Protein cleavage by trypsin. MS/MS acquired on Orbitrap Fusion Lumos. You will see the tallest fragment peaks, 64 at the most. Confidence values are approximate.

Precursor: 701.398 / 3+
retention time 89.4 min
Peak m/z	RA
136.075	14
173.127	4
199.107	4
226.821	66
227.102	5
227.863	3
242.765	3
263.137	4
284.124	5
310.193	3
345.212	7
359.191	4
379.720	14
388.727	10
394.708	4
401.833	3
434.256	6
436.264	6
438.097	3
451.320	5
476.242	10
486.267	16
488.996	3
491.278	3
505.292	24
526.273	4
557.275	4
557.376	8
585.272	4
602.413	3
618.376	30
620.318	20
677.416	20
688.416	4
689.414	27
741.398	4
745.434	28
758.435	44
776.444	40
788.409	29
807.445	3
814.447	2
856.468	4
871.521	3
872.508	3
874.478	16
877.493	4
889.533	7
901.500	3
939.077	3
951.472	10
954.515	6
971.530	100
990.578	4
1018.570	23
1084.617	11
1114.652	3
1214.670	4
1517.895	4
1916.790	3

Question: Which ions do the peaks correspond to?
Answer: 557.376 is y5, 688.416 is y6 +M, 745.434 is y7 +G, 874.478 is y8 +E, 971.530 is y9 +P, 486.267 is y9^2, 1084.617 is y10 +L, 434.256 is b1 +[TMTpro]-E, 505.292 is b2 +A, 618.376 is b3 +L, 689.414 is b4 +A, 776.444 is b5 +S, 889.533 is b6 +L, 1018.570 is b7 +E, 856.468 is y8-H2O, 758.435 is b5-H2O, 871.521 is b6-H2O, 990.578 is a7, 199.107 is PE-CO internal, 227.102 is PE internal, 284.124 is PEG internal, 585.272 is PEGMGL internal

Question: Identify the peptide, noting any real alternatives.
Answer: [TMTpro]-EALASLELPEGMGLIVR (confidence 99%)

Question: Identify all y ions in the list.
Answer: y5, y6, y7, y8, y9 and y10.

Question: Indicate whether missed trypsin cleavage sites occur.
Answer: Zero.

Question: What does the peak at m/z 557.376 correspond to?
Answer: The ion at m/z 557.376 is y5, corresponding to the last 5 residues (GLIVR), charge 1+.